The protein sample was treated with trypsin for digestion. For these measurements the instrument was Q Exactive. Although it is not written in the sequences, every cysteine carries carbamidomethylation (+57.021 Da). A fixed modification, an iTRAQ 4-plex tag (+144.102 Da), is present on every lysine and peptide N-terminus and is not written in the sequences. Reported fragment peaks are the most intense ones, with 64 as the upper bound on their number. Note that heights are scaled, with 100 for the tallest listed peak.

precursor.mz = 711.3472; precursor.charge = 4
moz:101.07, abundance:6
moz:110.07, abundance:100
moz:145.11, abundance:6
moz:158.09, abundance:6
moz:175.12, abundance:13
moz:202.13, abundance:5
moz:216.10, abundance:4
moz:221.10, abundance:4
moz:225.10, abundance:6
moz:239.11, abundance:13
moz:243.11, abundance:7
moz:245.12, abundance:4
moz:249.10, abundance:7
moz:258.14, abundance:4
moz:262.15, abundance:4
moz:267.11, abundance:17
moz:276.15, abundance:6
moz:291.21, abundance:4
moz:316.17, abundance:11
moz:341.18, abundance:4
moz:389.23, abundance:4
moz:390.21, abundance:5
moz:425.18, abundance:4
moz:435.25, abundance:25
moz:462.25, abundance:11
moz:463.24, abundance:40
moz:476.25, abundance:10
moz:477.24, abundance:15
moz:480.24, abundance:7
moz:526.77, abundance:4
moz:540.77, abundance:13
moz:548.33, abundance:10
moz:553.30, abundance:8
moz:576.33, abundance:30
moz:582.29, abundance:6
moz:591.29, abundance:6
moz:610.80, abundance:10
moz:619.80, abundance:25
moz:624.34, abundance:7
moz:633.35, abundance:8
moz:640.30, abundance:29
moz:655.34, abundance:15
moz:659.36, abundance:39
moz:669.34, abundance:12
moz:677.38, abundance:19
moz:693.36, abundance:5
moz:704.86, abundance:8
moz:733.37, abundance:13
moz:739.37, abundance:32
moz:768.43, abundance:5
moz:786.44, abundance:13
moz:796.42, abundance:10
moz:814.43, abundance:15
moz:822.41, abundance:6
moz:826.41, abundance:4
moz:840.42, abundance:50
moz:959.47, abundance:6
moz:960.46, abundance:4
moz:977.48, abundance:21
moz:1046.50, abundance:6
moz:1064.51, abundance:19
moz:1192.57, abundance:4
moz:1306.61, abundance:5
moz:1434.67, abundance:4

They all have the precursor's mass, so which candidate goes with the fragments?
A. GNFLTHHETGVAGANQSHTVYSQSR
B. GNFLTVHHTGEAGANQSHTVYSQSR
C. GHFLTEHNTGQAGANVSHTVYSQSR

A
Count of matched b and y ions: 25 for A, 20 for B and 14 for C.

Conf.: very strong
Annotated peaks: y1 (175.12); y2 (262.15); y3 (390.21); y4 (477.24); y5 (640.30); y6 (739.37); y7 (840.42); y8 (977.48); y9 (1064.51); y10 (1192.57); y11 (1306.61); y13 (1434.67); b1 (202.13); b2 (316.17); b3 (463.24); b4 (576.33); b5 (677.38); b6 (814.43); b7^2+ (476.25); b8^2+ (540.77); b9^2+ (591.29); b10^2+ (619.80); b11^2+ (669.34); b12^2+ (704.86); b13^2+ (733.37); y1-NH3 (158.09); y2-NH3 (245.12); y7-H2O (822.41); y8-H2O (959.47); y8-NH3 (960.46); y8-H2O^2+ (480.24); y9-H2O (1046.50); b5-H2O (659.36); b6-H2O (796.42); b9-H2O^2+ (582.29); b10-H2O^2+ (610.80); a3 (435.25); a4 (548.33); a6 (786.44); QS internal (216.10); TH-H2O internal (221.10); SH internal (225.10); TH internal (239.11); NQ internal (243.11); HE-H2O internal (249.10); TGV internal (258.14); HE internal (267.11); HETG internal (425.18); Q immonium (101.07); H immonium (110.07); tag ion (145.11)